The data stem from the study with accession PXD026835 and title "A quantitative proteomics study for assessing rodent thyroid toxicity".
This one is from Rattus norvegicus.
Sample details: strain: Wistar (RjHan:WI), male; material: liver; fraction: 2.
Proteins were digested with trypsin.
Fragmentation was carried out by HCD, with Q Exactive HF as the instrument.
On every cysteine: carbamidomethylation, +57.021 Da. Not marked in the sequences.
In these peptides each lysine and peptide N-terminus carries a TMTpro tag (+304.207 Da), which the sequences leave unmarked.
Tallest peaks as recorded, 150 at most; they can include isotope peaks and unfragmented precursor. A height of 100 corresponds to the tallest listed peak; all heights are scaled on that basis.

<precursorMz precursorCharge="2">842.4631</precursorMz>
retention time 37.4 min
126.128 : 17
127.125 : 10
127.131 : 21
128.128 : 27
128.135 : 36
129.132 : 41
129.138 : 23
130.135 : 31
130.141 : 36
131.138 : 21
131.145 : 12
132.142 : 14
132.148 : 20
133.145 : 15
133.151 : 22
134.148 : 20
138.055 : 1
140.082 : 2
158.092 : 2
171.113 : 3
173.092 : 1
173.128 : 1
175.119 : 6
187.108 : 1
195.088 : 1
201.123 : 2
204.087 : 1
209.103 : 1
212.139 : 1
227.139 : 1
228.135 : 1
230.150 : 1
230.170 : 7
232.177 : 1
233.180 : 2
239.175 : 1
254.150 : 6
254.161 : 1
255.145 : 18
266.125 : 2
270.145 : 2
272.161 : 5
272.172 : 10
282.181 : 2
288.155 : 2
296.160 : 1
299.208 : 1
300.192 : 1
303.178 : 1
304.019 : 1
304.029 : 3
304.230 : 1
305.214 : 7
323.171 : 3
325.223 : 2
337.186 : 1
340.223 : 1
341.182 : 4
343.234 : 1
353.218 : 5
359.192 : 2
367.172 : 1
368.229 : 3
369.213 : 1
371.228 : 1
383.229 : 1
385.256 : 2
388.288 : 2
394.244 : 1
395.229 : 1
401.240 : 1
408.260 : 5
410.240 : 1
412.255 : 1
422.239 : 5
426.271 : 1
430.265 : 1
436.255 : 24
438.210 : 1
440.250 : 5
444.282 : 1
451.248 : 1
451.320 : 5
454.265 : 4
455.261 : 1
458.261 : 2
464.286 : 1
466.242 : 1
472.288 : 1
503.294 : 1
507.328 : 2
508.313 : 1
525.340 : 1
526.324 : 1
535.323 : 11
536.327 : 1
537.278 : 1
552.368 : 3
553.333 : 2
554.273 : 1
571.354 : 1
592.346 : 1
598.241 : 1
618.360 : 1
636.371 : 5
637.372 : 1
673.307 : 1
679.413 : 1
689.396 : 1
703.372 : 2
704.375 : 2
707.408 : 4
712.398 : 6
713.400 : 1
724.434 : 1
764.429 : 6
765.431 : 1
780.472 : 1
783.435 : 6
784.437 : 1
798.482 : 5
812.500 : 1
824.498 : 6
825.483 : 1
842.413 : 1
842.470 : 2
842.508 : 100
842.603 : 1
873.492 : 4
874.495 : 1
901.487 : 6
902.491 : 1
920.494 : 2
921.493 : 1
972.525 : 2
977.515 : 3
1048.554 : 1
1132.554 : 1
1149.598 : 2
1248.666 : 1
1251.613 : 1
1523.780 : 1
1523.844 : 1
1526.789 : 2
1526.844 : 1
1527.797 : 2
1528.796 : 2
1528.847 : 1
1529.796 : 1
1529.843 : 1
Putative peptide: MVTAGHACTK (very high)
Molecular formula: C59[13C]14H124N16[15N]4O20S2 | Calculated monoisotopic mass: 1682.9093 Da | Precursor error: +1.4 ppm | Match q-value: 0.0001 | Protein match: Fructose-bisphosphate aldolase (Aldob, F7FHU2) | Protein positions: 264-273
What each peak is:
126.128 reporter ion
127.125 reporter ion
127.131 reporter ion
128.128 reporter ion
128.135 reporter ion
129.132 reporter ion
129.138 reporter ion
130.135 reporter ion
130.141 reporter ion
131.138 reporter ion
131.145 reporter ion
132.142 reporter ion
132.148 reporter ion
133.145 reporter ion
133.151 reporter ion
134.148 reporter ion
254.150 internal-VTA-H2O
266.125 internal-AGH
272.161 internal-VTA
305.214 cleaved tag
367.172 internal-TAGH
408.260 a1
436.255 b1
451.248 b6++
451.320 y1
507.328 a2
535.323 b2
536.327 b2 isotope
552.368 y2
618.360 b3-H2O
636.371 b3
637.372 b3 isotope
679.413 a4
689.396 b4-H2O
707.408 b4
712.398 y3
713.400 y3 isotope
764.429 b5
765.431 b5 isotope
783.435 y4
784.437 y4 isotope
873.492 a6
874.495 a6 isotope
901.487 b6
902.491 b6 isotope
920.494 y5
921.493 y5 isotope
972.525 b7
977.515 y6
1048.554 y7
1132.554 b8
1149.598 y8
1248.666 y9